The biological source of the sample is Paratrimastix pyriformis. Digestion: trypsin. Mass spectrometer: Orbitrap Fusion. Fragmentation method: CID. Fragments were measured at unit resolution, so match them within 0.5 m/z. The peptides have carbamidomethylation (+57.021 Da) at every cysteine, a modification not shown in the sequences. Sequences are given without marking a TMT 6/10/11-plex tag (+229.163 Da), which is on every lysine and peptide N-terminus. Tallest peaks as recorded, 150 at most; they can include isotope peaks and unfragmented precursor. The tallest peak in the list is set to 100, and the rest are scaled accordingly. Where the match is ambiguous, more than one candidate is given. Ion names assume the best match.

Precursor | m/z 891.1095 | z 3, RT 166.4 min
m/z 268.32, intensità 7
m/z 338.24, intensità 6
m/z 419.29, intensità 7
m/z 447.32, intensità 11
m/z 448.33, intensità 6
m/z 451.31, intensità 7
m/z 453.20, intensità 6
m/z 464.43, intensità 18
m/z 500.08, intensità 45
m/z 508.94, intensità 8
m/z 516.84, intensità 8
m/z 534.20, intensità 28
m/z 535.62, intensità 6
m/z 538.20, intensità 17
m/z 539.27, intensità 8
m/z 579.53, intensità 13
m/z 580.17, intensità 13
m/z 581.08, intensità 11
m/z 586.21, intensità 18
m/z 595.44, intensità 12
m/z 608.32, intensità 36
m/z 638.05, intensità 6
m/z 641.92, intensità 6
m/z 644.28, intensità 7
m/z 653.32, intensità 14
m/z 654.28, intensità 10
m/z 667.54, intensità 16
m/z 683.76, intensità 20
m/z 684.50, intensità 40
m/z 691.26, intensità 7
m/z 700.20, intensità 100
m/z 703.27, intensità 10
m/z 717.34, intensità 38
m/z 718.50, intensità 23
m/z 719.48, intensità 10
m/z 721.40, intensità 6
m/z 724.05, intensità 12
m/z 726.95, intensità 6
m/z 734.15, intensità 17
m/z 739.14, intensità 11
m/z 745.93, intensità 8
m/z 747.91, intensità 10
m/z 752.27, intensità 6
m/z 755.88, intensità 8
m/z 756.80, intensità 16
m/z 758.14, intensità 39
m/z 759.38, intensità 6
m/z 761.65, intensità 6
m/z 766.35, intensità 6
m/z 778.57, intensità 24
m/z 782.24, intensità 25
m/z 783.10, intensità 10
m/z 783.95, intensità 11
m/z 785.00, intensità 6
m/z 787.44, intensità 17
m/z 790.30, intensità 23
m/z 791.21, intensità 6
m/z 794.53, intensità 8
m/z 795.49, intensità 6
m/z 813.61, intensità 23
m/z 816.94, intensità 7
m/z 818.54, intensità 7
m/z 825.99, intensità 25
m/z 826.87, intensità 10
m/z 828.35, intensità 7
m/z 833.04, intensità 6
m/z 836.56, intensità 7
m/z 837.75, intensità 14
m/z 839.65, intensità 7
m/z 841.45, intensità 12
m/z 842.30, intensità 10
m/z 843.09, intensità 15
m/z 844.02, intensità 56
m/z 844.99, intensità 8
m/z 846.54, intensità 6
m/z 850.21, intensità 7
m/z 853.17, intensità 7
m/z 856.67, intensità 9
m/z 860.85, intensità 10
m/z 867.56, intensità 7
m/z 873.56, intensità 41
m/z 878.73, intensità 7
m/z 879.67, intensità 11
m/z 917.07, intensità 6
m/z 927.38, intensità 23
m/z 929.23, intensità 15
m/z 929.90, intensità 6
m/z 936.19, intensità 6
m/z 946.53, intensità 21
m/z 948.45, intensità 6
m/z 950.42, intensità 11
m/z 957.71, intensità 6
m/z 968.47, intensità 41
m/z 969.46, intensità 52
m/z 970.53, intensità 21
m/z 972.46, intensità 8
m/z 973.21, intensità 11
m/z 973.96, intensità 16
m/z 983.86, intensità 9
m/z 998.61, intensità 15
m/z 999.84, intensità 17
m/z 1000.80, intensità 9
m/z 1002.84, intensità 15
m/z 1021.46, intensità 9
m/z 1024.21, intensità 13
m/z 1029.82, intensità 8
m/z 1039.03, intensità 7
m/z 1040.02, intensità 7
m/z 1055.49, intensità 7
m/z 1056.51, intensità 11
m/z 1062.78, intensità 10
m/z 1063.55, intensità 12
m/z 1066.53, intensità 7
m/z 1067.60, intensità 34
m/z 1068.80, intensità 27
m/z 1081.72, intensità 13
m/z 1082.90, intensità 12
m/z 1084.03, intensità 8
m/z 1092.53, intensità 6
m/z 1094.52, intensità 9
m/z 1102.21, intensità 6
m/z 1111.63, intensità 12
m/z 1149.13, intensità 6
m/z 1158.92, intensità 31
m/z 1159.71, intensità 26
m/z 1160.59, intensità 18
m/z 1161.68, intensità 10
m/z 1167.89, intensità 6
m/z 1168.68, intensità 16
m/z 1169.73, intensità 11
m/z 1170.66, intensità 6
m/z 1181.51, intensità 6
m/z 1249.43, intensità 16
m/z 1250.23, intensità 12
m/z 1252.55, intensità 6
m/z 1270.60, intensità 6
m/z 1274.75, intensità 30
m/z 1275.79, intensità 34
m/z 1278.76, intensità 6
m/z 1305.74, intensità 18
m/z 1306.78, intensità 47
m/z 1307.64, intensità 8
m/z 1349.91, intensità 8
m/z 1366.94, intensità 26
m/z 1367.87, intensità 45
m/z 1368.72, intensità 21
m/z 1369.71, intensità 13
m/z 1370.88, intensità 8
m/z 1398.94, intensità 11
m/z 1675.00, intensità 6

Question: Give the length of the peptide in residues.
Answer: The peptide is 21 residues long.

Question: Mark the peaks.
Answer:
y2: 338.24
y3: 451.31
b8++: 500.08
y4: 538.20
y4 isotope: 539.27
b4: 586.21
b10++: 653.32
y5: 667.54
y11++: 683.76
b5: 717.34
b5 isotope: 718.50
y6: 782.24
y6 isotope: 783.10
y13++: 837.75
b7: 927.38
y7-H2O: 950.42
y7: 968.47
b8: 998.61
y8-H2O: 1063.55
b17++: 1067.60
y8: 1081.72
y9: 1168.68
y9 isotope: 1169.73
b20++: 1249.43
b10: 1305.74

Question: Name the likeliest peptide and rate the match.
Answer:
1. VAADMPLACFPTSIWDESLYR (0.99)

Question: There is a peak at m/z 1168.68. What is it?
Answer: Peak m/z 1168.68 -> y9: the last 9 residues (SIWDESLYR), charge 1+.

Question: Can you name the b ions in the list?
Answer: b4, b5, b7, b8, b10, b17 and b20.

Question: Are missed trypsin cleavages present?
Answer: No, none.

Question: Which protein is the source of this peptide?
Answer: Ras-related GTP-binding protein A (PAPYR_1063, A0ABQ8UUA6), residues 82 to 102.